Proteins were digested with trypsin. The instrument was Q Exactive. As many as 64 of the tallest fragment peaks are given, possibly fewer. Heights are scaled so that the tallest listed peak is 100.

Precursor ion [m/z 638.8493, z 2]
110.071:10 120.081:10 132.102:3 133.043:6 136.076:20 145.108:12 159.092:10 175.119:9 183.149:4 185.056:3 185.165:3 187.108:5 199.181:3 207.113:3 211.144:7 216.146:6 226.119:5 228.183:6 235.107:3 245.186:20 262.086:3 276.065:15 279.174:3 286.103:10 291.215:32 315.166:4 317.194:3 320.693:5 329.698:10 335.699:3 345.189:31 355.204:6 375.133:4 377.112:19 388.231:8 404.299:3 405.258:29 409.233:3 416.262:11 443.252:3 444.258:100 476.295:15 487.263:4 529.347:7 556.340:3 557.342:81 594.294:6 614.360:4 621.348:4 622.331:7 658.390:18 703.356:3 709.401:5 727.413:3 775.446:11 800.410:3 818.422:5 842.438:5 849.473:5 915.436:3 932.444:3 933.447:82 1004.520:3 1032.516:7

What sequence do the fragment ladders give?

The uncharged mass of the precursor at m/z 638.8493 (2+) is 1275.684 Da.

Take a proton (1.007) as the start and read the b series from the N-terminus:
b1 216.146: +215.139 = A with the terminal +144.10
b2 345.189: +129.043 = E
b3 444.258: +99.069 = V
b4 557.342: +113.084 = L/I
b5 658.390: +101.048 = T
b6 818.422: +160.032 = C(+57.02)
b7 933.447: +115.025 = D
b8 1032.516: +99.069 = V
Mass difference, last b ion to MH+ minus H2O: 226.16 = a mass that would fit L/I + L/I

These singly charged ions give only part of the sequence: (+144.10)-AEVLTC(+57.02)DV<226.16>. Each L may be isoleucine.

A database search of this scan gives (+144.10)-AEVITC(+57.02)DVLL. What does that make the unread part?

226.16 Da is LL, whose residues add up to 226.168.
Whole peptide: calculated 1275.687 Da, measured 1275.684.

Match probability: 99%
Explained peaks:
  444.258 b3
  933.447 b7
  557.342 b4
  345.189 b2
  245.186 y2
  377.112 TC(+57.02)D internal
  658.390 b5
  276.065 C(+57.02)D internal
  145.108 intact tag
  416.262 a3
  529.347 a4
  1032.516 b8
  133.043 imm(C(cam))
  216.146 b1
  818.422 b6
  375.133 C(+57.02)DV internal
  317.194 a2
  800.410 b6-H2O
  132.102 y1
  262.086 TC(+57.02) internal
  915.436 b7-H2O
  443.252 EVIT internal
  1004.520 a8